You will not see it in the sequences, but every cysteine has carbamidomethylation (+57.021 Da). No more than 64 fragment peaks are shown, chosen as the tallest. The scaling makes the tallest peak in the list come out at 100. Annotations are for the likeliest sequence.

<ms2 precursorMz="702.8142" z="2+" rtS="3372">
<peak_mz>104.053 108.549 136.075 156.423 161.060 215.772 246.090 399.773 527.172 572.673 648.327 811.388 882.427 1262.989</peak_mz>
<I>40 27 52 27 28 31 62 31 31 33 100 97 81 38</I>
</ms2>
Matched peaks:
648.33,y6
811.39,y7 +Y
882.43,y8 +A
246.09,b2 +MN
104.05,imm(M)
136.08,imm(Y)
Interpretation: MNYNAYGLESSR - 90%
Molecular formula: C59H89N17O21S; Theoretical neutral mass: 1403.6140 Da; Error: -0.1 ppm; Backbone bonds with an ion: 4 of 11; Protein: Keratin, type II cytoskeletal 8-like (LOC115583920, A0A671XHD7); Location: 485-496; Organism: Sparus aurata; Neutral mass: 1403.614 Da

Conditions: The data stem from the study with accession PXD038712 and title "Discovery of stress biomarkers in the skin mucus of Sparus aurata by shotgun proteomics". Sample source (organism): Sparus aurata. Experimental condition: material: skin mucus; treatment: hypoxia. Digest: trypsin. The mass spectrometer used for acquisition was Q Exactive.